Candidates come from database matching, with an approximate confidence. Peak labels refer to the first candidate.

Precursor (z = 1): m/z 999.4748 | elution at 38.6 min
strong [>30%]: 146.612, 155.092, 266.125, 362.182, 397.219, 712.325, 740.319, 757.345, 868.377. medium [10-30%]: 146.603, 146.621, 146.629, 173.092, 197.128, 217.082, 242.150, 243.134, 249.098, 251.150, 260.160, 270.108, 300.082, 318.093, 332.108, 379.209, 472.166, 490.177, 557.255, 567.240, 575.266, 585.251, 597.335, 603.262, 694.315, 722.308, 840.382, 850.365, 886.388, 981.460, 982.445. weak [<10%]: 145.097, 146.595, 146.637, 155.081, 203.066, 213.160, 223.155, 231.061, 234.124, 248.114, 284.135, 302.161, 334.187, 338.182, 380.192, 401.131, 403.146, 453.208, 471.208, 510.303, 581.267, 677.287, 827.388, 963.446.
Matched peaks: 260.160: y2; 397.219: y3; 510.303: y4; 597.335: y5; 827.388: y7; 173.092: b2; 403.146: b4; 490.177: b5; 603.262: b6; 740.319: b7; 868.377: b8; 242.150: y2-H2O; 379.209: y3-H2O; 472.166: b5-H2O; 585.251: b6-H2O; 722.308: b7-H2O; 850.365: b8-H2O; 145.097: a2; 575.266: a6; 712.325: a7; 840.382: a8; 981.460: p-H2O; 982.445: p-NH3; 203.066: int(DS); 217.082: int(TD); 223.155: int(LH-CO); 231.061: int(DD); 251.150: int(LH); 266.125: int(HQ); 300.082: int(DDS-H2O); 318.093: int(DDS); 332.108: int(TDD); 338.182: int(SLH); 453.208: int(DSLH)
Suggested sequence: ATDDSLHQL (99%)
Mass error: +0.6 ppm; Bond coverage: 6 of 8; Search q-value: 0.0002; Taxon: Homo sapiens

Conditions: Sample from Homo sapiens. Sample details: run type: fraction series; strain: SK-N-MC expressing HLA-A*02:01; material: cells; health: Ewing sarcoma; treatment: interferon gamma; dose: 100 IU/mL; time: 24 h; extract: HLA class I peptides (bb7.2 immunoprecipitation); fraction: 3. The peptides were measured without protease digestion. Fragment spectra were generated by HCD and measured on Orbitrap Fusion.